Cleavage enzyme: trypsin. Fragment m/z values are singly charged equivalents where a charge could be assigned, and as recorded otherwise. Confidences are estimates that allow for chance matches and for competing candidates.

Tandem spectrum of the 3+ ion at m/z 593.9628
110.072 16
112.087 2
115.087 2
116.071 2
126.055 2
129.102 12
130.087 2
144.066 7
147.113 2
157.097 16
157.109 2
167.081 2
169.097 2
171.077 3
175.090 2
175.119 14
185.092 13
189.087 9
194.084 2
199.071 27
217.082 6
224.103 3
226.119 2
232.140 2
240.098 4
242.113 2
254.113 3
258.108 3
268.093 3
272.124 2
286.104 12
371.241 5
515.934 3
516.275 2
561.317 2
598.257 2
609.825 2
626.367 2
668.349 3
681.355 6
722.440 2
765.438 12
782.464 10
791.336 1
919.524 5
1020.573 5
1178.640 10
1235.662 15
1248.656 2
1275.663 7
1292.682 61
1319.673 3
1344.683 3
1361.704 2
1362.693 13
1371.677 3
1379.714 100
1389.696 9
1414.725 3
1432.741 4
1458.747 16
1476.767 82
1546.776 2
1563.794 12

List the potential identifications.
DTSPSGGGTTHPGTRPVR - 0.99

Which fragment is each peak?
mz,ion
110.07,imm H
112.09,imm R-NH3
157.10,int(SP-CO)
157.11,y1-H2O
167.08,int(SP-H2O)
175.12,y1
185.09,int(SP)
189.09,a2
199.07,b2-H2O
217.08,b2
224.10,int(PSG-H2O)
242.11,int(PSG)
254.11,int(SPS-H2O)
272.12,int(SPS)
286.10,b3-H2O
371.24,y3
561.32,y10^2
609.83,y12-NH3^2
681.36,y14-H2O^2
765.44,y7-NH3
782.46,y7
919.52,y8
1020.57,y9
1178.64,y11
1235.66,y12
1275.66,y13-NH3
1292.68,y13
1361.70,y14-H2O
1362.69,y14-NH3
1379.71,y14
1458.75,y15-H2O
1476.77,y15
1546.78,y16-NH3
1563.79,y16

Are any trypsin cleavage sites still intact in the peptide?
None.